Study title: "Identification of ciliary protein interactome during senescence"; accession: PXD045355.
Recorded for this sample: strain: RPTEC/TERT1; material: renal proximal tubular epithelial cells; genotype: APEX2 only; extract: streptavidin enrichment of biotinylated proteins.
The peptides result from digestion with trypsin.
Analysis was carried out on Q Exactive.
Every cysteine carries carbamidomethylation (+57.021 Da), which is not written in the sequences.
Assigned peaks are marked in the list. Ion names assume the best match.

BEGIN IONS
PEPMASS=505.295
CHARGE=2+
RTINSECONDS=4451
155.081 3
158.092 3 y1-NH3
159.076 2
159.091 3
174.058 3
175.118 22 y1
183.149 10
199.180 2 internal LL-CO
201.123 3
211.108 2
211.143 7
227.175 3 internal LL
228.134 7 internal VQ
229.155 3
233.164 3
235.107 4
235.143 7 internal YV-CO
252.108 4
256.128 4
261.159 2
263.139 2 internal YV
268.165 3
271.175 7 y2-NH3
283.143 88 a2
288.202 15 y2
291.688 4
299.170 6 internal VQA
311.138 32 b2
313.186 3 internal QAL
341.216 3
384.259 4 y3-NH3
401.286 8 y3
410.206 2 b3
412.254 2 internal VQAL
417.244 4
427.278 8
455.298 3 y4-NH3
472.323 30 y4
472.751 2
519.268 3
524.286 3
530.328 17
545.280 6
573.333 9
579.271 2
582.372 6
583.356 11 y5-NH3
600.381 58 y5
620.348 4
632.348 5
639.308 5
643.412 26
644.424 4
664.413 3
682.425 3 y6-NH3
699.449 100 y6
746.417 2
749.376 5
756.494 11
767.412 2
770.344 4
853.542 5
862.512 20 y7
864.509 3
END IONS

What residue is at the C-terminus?
R (arginine).

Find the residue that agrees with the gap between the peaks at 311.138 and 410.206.
Observed difference: 99.068. Matching residue: valine (V). Residue mass: 99.068.

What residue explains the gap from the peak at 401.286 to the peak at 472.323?
The match is alanine (A): gap 71.037, residue mass 71.037.

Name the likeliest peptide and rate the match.
FYVQALLR - 99%